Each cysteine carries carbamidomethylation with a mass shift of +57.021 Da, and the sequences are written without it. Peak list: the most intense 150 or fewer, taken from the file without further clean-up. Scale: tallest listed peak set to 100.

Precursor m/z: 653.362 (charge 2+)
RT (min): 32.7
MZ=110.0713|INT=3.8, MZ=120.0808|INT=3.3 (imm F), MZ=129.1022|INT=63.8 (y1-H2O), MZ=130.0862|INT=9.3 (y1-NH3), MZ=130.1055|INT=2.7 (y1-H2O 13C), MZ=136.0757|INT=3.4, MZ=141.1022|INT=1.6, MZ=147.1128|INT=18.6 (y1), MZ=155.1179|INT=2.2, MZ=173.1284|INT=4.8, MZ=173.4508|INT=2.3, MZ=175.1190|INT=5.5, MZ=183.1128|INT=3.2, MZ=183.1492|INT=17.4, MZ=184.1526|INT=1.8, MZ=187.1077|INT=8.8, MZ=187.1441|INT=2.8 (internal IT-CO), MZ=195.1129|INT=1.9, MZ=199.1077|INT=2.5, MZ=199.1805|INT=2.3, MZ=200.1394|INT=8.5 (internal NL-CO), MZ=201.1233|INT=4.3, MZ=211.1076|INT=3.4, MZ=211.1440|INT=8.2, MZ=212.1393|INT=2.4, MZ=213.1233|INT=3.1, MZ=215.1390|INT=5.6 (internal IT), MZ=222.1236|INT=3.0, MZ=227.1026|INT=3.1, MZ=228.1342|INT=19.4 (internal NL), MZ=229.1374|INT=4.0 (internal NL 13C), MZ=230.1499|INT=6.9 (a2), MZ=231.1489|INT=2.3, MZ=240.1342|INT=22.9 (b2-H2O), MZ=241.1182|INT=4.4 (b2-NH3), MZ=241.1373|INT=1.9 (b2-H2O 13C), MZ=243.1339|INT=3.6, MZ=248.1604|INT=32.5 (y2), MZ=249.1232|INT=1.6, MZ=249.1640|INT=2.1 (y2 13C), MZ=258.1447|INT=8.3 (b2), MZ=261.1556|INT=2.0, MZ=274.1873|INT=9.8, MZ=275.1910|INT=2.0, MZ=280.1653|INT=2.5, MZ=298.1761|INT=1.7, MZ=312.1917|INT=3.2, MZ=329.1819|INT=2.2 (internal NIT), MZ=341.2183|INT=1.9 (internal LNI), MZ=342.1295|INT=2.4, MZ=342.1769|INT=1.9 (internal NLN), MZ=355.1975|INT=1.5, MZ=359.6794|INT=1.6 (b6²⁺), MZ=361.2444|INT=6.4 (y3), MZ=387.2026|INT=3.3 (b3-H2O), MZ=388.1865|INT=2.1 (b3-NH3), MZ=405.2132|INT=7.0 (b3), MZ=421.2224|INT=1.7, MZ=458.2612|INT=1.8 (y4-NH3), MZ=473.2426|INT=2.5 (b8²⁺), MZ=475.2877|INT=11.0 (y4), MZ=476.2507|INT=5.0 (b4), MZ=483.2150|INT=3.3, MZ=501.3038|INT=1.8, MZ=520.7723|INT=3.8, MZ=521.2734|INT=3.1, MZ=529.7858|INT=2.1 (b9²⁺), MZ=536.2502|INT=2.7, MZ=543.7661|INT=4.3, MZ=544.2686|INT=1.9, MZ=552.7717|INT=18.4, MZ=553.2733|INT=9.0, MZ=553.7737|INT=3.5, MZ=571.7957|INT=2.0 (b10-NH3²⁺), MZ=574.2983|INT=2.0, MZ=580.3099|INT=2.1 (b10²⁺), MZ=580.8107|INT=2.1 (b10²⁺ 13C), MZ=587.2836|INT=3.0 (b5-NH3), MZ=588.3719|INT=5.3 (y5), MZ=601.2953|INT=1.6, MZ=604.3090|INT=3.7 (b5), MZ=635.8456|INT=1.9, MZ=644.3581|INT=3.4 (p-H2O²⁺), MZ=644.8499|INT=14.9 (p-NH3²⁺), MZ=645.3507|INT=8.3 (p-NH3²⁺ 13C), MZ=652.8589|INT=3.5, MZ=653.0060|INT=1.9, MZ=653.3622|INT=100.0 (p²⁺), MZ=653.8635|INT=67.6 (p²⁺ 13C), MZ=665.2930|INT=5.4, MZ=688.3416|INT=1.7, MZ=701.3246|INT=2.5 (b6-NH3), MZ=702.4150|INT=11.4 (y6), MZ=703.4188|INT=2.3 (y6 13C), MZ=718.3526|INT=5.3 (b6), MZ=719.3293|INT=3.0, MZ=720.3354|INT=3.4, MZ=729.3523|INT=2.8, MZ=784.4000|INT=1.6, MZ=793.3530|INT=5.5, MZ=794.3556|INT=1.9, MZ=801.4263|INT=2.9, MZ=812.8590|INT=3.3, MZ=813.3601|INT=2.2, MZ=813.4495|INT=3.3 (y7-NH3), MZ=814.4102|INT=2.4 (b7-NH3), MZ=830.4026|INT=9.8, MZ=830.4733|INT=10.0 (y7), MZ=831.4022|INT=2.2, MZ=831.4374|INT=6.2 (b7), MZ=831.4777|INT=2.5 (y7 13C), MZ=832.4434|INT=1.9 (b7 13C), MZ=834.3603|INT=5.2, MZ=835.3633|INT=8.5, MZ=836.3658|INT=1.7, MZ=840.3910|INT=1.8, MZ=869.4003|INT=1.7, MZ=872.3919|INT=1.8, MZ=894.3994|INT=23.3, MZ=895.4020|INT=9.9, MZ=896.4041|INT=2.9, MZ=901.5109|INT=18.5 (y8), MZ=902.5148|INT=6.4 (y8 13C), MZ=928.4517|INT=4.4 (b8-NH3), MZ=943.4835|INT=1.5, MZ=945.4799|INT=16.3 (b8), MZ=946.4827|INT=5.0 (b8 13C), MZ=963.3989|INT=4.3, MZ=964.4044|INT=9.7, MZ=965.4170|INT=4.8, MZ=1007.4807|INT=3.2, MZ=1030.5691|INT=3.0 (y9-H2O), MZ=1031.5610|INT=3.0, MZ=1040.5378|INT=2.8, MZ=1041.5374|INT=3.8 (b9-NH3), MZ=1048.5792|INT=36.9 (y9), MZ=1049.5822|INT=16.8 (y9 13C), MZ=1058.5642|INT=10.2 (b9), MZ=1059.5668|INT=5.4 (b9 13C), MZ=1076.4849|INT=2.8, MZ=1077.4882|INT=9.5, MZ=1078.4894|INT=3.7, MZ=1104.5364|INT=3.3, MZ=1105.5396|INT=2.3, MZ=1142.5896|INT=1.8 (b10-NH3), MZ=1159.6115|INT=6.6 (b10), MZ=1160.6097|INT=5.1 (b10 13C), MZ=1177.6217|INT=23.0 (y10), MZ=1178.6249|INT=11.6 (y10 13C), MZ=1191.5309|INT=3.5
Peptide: KEFAQNLNITK (prob. 99%)
Modified residues: none; Molecular formula: C58H96N16O18; Explained intensity: 67%; Bonds covered: 10 of 10; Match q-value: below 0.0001; Protein match: Phenylalanine--tRNA ligase alpha subunit (pheS, A0AA86ALN1); Organism: Sulfurospirillum multivorans; Precursor neutral mass: 1304.709 Da; Residues the ladder does not order: none

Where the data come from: Species listed for the study: Sulfurospirillum multivorans and Sulfurospirillum cavolei NBRC 109482. Conditions of this sample: material: cells; extract: crude extract, short SDS gel cleanup. Digested with trypsin. Fragmentation was carried out by HCD, with Orbitrap Fusion as the instrument.